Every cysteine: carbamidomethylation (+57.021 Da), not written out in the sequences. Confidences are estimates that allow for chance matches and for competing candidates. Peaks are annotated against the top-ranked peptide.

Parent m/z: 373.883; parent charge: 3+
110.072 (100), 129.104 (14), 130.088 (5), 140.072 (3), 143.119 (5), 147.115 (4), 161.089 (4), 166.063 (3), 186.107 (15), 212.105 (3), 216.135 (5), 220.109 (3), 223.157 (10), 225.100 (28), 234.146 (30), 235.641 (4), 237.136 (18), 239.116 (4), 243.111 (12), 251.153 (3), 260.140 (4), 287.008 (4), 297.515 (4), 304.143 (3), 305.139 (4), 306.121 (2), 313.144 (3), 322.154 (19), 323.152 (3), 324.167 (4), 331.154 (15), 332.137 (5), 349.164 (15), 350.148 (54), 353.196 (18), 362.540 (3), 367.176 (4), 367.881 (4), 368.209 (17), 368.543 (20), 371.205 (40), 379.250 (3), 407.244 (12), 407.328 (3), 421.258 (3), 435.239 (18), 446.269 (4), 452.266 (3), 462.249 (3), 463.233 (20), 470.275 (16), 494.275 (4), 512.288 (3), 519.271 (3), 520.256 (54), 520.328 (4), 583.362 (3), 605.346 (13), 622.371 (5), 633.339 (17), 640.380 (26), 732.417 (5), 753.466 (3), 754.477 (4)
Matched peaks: 110.072: imm. H, 129.104: y1-H2O, 130.088: y1-NH3, 147.115: y1, 186.107: y3++, 212.105: b2-H2O, 216.135: y2-H2O, 223.157: int HI-CO, 225.100: int HS, 234.146: y2, 235.641: y4++, 237.136: int VH, 239.116: int TH, 251.153: int HI, 260.140: b5-H2O++, 297.515: y8+++, 324.167: int VHS, 349.164: b3-H2O, 350.148: b3-NH3, 353.196: y3-H2O, 367.176: b3, 367.881: precursor-H2O+++, 368.209: precursor-NH3+++, 368.543: precursor-NH3+++ isotope, 371.205: y3, 407.244: int GLVH, 421.258: int HIGL, 435.239: b8-NH3++, 452.266: y4-H2O, 462.249: b4-H2O, 463.233: b4-NH3, 470.275: y4, 519.271: b5-H2O, 520.256: b5-NH3, 583.362: y5, 622.371: y6-H2O, 633.339: b6-NH3, 640.380: y6, 732.417: b7-NH3, 753.466: y7
Proposed sequence: QTHIGLVHSK
Chance of being right: 99%
Mods: none
Elemental formula: C49H82N16O14
Intensity explained: 83%
Measured neutral mass: 1118.627 Da

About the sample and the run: The sample derives from Homo sapiens. The peptide ions were fragmented by HCD.